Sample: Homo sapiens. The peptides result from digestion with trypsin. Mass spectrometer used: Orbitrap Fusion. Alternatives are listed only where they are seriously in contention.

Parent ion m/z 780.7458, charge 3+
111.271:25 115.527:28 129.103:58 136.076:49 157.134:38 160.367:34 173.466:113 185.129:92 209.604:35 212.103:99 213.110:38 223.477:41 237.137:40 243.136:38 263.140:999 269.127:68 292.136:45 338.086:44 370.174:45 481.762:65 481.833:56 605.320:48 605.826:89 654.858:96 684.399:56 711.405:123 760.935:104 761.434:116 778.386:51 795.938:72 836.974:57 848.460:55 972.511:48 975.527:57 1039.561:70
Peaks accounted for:
- y2, 263.140
- b2, 185.129
- b6, 684.399
- b8, 975.527
- b10++, 605.320
- b11++, 654.858
- b12++, 711.405
- b13++, 760.935
- b19++, 1039.561
- b14-NH3++, 795.938
- a2, 157.134
- PN internal, 212.103
- HV internal, 237.137
- IE internal, 243.136
- GPN internal, 269.127
- TGPN internal, 370.174
- Imm-Y, 136.076
- b13++ iso1, 761.434
Peptide candidates:
1. AIIEKEYQPHVIVSTTGPNPF (high, 90%)
Modified residues: none | Error: -0.2 ppm | Matched intensity: 72% | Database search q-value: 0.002 | Termini: one end was not made by the enzyme | Residues the ladder does not order: A1-I2, I3-E6, Y7-Q8, P9-H10, S14-N19, P20-F21